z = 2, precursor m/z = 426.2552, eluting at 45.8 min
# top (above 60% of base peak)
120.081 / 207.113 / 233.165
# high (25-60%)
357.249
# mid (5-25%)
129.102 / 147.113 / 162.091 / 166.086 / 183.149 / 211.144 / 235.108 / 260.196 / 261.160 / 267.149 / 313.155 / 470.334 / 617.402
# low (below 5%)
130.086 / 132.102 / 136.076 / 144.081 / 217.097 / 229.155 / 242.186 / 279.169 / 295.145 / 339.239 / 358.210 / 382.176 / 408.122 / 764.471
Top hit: SFFLPLK 99%
Formula: C44H66N8O9 | Precursor error: +0.7 ppm | Bond coverage: 6 of 6 | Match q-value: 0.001 | Species: Homo sapiens | Order not fixed by the main ion series: none
What each peak is: 147.11 [y1] | 260.20 [y2] | 357.25 [y3] | 470.33 [y4] | 617.40 [y5] | 764.47 [y6] | 235.11 [b2] | 382.18 [b3] | 129.10 [y1-H2O] | 130.09 [y1-NH3] | 242.19 [y2-H2O] | 339.24 [y3-H2O] | 217.10 [b2-H2O] | 207.11 [a2] | 183.15 [internal LP-CO] | 211.14 [internal LP] | 233.17 [internal FL-CO] | 261.16 [internal FL] | 267.15 [internal FF-CO] | 295.15 [internal FF] | 358.21 [internal FLP] | 120.08 [imm(F)]

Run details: Biological source: Homo sapiens. Protease: trypsin. Run on Orbitrap Exploris 480, fragmented with HCD.